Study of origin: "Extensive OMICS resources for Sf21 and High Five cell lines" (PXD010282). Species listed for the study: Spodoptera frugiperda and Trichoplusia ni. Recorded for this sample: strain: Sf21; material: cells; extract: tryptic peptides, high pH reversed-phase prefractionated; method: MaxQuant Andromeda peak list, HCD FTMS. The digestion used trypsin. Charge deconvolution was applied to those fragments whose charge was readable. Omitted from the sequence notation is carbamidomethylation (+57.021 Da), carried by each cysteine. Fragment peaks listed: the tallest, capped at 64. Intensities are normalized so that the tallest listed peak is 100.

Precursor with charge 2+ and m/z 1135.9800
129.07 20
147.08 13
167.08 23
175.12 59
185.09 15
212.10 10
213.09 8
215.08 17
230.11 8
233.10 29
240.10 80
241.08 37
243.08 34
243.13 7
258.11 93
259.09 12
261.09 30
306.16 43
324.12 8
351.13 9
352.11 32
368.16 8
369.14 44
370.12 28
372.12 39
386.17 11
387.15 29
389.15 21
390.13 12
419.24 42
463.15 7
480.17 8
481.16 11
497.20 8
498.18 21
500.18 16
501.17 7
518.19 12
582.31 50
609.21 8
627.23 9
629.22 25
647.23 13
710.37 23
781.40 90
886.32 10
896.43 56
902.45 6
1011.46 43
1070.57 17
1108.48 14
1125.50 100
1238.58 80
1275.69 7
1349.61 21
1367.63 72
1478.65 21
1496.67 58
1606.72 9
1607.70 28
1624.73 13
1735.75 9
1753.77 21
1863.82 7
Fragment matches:
y(1) +R: 175.12
y(2) +M: 306.16
y(3) +L: 419.24
y(4) +Y: 582.31
y(5) +Q: 710.37
y(6) +A: 781.40
y(7) +D: 896.43
y(8) +D: 1011.46
y(9) +N: 1125.50
y(10) +L: 1238.58
y(11) +E: 1367.63
y(12) +E: 1496.67
y(13) +Q: 1624.73
y(14) +E: 1753.77
b(2) +EM: 261.09
b(3) +E: 390.13
b(4) +Q: 518.19
b(5) +E: 647.23
y(9)-NH3: 1108.48
y(11)-H2O: 1349.61
y(12)-H2O: 1478.65
y(13)-H2O: 1606.72
y(13)-NH3: 1607.70
y(14)-H2O: 1735.75
y(15)-H2O: 1863.82
b(2)-H2O: 243.08
b(3)-H2O: 372.12
b(4)-H2O: 500.18
b(4)-NH3: 501.17
b(5)-H2O: 629.22
b(7)-H2O: 886.32
a(2): 233.10
int EQ-CO: 230.11
int EQ-H2O: 240.10
int EL: 243.13
int EQ: 258.11
int QEQ-H2O: 368.16
int EQE-H2O: 369.14
int QEQ: 386.17
int EQE: 387.15
int MEQ: 389.15
Sequences that fit:
#1 EMEQEQEELNDDAQYLMR (prob. 99%)
Chemical formula: C92H143N25O38S2
Calculated monoisotopic mass: 2269.9467 Da
Mass error: -0.6 ppm
Bonds covered: 16 of 17
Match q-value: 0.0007